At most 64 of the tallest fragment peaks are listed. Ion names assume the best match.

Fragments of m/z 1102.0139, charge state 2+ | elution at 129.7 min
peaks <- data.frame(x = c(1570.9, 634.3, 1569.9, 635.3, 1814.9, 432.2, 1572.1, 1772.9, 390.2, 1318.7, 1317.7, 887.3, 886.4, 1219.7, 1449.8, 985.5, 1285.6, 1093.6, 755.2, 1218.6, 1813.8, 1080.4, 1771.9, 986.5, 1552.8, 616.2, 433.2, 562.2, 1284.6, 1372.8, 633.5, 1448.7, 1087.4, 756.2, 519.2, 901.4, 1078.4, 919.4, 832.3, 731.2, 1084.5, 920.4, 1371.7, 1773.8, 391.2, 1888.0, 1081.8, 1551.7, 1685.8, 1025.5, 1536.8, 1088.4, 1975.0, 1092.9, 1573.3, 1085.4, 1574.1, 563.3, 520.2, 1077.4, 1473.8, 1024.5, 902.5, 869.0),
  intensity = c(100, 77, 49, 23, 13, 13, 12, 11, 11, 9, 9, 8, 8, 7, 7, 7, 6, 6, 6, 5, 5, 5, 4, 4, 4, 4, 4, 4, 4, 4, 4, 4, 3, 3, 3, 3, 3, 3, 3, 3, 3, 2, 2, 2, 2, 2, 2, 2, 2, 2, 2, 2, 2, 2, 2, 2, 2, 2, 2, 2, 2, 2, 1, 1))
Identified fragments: 390.2 [y(3) +QSR]; 755.2 [y(6) +SYD]; 886.4 [y(7) +M]; 985.5 [y(8) +V]; 1284.6 [y(10) +WL]; 1371.7 [y(11) +S]; 1569.9 [y(13) +PT]; 1771.9 [y(15) +SD]; 432.2 [b(2) +(+229.16)-SD]; 519.2 [b(3) +S]; 634.3 [b(4) +D]; 832.3 [b(6) +PT]; 919.4 [b(7) +S]; 1218.6 [b(9) +WL]; 1317.7 [b(10) +V]; 1448.7 [b(11) +M]; 1813.8 [b(14) +SYD]; 1080.4 [y(9)-H2O]; 1551.7 [y(13)-H2O]; 1552.8 [y(13)-NH3]; 616.2 [b(4)-H2O]; 901.4 [b(7)-H2O]; 1087.4 [b(8)-H2O]; 391.2 [y(3) M+1]; 433.2 [b(2) M+1]; 635.3 [b(4) M+1]; 756.2 [y(6) M+1]; 902.5 [b(7)-H2O M+1]; 986.5 [y(8) M+1]; 1088.4 [b(8)-H2O M+1]
Leading candidate: (+229.16)-SDSDPTSWLVMSYDQSR [0.99]
Mods: a TMT 6/10/11-plex tag on the N-terminus
Calculated monoisotopic mass: 2202.0102 Da
Mass error: +1.4 ppm
Backbone bonds with an ion: 9 of 16
Protein match: Actin binding protein (PAPYR_10646, A0ABQ8U8B9)
Location: 25-41
Taxon: Paratrimastix pyriformis
Measured neutral mass: 2202.013 Da
Order taken from the database: S1-D2, P5-T6, W8-L9, S12-D14, Q15-R17

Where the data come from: Origin (species): Paratrimastix pyriformis. Sample conditions: material: cells; tmt channels: differential centrifugation subcellular fractions (LOPIT). For digestion, trypsin was used. The mass spectrometer used was Orbitrap Fusion, with CID as the fragmentation method. Fragments were measured at unit resolution, so match them within 0.5 m/z.